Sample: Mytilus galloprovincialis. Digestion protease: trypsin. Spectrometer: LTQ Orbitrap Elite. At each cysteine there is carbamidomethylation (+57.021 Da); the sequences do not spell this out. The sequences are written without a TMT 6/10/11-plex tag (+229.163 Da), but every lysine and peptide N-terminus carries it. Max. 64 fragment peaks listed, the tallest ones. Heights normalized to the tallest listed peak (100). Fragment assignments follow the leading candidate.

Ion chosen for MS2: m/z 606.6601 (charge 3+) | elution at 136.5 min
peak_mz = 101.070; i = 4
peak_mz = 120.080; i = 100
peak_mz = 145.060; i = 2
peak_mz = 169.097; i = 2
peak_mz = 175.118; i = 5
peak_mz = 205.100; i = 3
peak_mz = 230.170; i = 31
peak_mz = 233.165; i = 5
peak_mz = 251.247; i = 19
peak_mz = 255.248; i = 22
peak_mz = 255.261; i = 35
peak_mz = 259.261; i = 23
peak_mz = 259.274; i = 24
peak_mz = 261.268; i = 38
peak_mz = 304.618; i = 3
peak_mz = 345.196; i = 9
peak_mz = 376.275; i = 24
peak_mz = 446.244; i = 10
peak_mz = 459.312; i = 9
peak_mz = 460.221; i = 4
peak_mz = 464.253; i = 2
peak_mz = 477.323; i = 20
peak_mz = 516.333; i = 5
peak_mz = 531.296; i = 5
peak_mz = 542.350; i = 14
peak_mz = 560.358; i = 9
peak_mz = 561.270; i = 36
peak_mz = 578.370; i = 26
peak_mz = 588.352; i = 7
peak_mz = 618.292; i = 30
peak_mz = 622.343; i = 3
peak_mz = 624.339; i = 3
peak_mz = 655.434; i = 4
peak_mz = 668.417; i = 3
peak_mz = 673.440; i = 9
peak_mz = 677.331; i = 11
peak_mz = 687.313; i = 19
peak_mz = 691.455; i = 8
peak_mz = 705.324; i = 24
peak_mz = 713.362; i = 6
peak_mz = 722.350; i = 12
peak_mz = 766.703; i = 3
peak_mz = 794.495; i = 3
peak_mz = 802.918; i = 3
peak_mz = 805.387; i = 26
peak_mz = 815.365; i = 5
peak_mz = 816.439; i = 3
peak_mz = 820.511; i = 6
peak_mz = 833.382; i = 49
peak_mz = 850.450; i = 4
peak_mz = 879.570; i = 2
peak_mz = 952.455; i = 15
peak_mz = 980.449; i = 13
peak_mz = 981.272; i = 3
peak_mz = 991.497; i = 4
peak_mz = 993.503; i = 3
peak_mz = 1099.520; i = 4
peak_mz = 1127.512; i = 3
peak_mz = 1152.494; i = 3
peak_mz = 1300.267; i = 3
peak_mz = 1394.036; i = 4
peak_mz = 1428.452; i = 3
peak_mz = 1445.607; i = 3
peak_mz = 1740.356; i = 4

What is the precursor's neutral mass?
It comes to 1816.958 Da, via (m/z − 1.00728) × 3.

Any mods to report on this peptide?
Yes. Reportable: deamidation on N3.

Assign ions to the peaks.
101.070	imm. Q
120.080	imm. F
145.060	internal GS
230.170	whole tag
345.196	b1
376.275	y1
446.244	b2
459.312	y2-H2O
477.323	y2
560.358	y3-H2O
561.270	b3
578.370	y3
618.292	b4
673.440	y4-H2O
677.331	a5
687.313	b5-H2O
691.455	y4
705.324	b5
805.387	a6
815.365	b6-H2O
820.511	y5-H2O
833.382	b6
952.455	a7
980.449	b7
1099.520	a8
1127.512	b8

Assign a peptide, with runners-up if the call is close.
DTN[+0.9840]GSQFFLTTK, 98%

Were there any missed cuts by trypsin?
No missed sites.

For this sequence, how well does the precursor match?
The m/z should be 606.6610 in theory, so the error is -1.5 ppm.